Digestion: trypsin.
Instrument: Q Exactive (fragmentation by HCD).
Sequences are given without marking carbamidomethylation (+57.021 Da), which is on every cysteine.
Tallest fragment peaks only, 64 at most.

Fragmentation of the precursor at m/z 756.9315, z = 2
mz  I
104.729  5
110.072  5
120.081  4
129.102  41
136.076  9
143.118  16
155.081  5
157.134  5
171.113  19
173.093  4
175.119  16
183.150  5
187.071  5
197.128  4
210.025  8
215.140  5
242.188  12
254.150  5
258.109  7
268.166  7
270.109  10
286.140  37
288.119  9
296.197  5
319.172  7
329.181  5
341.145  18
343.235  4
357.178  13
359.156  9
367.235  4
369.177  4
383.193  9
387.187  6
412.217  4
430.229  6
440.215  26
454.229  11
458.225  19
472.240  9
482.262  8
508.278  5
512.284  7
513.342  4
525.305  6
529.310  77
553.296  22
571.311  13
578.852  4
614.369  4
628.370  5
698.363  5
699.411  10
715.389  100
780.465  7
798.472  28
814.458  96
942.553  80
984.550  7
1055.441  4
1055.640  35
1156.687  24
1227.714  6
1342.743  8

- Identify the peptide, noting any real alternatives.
  VADATLKVWPLGSR
Estimated confidence: very high

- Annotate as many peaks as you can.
  a2 = 143.118 | int AT-H2O = 155.081 | b2 = 171.113 | int AT = 173.093 | y1 = 175.119 | int AD = 187.071 | int TL-H2O = 197.128 | int TL = 215.140 | int LK = 242.188 | int ADA = 258.109 | int PLG = 268.166 | int DAT-H2O = 270.109 | b3 = 286.140 | int DAT = 288.119 | y3 = 319.172 | a4 = 329.181 | int TLK = 343.235 | b4 = 357.178 | int ADAT = 359.156 | a5 = 430.229 | b5-H2O = 440.215 | b5 = 458.225 | y5-NH3 = 512.284 | y5 = 529.310 | b6-H2O = 553.296 | b6 = 571.311 | y10++ = 578.852 | y11++ = 614.369 | y6-NH3 = 698.363 | b7 = 699.411 | y6 = 715.389 | b8-H2O = 780.465 | b8 = 798.472 | y7 = 814.458 | y8 = 942.553 | b9 = 984.550 | y9 = 1055.640 | y10 = 1156.687 | y11 = 1227.714 | y12 = 1342.743